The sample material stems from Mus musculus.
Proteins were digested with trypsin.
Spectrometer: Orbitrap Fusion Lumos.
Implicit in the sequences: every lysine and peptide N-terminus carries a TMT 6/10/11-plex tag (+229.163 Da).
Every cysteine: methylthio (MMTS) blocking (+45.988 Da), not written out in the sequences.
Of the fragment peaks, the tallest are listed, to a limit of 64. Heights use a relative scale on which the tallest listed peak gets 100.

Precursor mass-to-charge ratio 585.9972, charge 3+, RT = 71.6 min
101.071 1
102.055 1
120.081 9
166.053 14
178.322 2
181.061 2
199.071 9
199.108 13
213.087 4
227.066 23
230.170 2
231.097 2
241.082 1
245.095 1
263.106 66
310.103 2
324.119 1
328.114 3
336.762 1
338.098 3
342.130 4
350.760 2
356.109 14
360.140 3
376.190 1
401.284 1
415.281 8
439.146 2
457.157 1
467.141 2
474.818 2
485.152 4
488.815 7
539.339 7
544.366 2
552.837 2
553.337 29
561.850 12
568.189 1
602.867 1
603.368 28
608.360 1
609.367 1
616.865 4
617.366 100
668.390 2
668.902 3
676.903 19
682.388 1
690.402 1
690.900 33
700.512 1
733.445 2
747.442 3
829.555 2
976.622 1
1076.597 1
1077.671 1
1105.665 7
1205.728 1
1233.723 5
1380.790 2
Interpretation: KIEFEQFLPM[Oxidation], 99%
Theoretical neutral mass: 1754.9683 Da | Explained intensity: 64% | Backbone bonds with an ion: 8 of 9 | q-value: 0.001 | Residues whose order the peaks leave open: K1-I2
Annotation:
101.071 1 Imm-Q
102.055 1 Imm-E
120.081 9 Imm-F
166.053 14 y1
178.322 2 unknown
181.061 2 unknown
199.071 9 unknown
199.108 13 y2-CH4SO
213.087 4 unknown
227.066 23 unknown
230.170 2 intact tag
231.097 2 unknown
241.082 1 unknown
245.095 1 y2-H2O
263.106 66 y2
310.103 2 unknown
324.119 1 unknown
328.114 3 unknown
336.762 1 unknown
338.098 3 unknown
342.130 4 unknown
350.760 2 b2(2+)
356.109 14 unknown
360.140 3 unknown
376.190 1 y3
401.284 1 unknown
415.281 8 b3(2+)
439.146 2 unknown
457.157 1 unknown
467.141 2 unknown
474.818 2 unknown
485.152 4 unknown
488.815 7 b4(2+)
539.339 7 unknown
544.366 2 unknown
552.837 2 unknown
553.337 29 b5(2+)
561.850 12 unknown
568.189 1 unknown
602.867 1 unknown
603.368 28 unknown
608.360 1 b6-H2O(2+)
609.367 1 unknown
616.865 4 unknown
617.366 100 b6(2+)
668.390 2 unknown
668.902 3 unknown
676.903 19 unknown
682.388 1 b7-NH3(2+)
690.402 1 unknown
690.900 33 b7(2+)
700.512 1 b2
733.445 2 unknown
747.442 3 b8(2+)
829.555 2 b3
976.622 1 b4
1076.597 1 unknown
1077.671 1 a5
1105.665 7 b5
1205.728 1 a6
1233.723 5 b6
1380.790 2 b7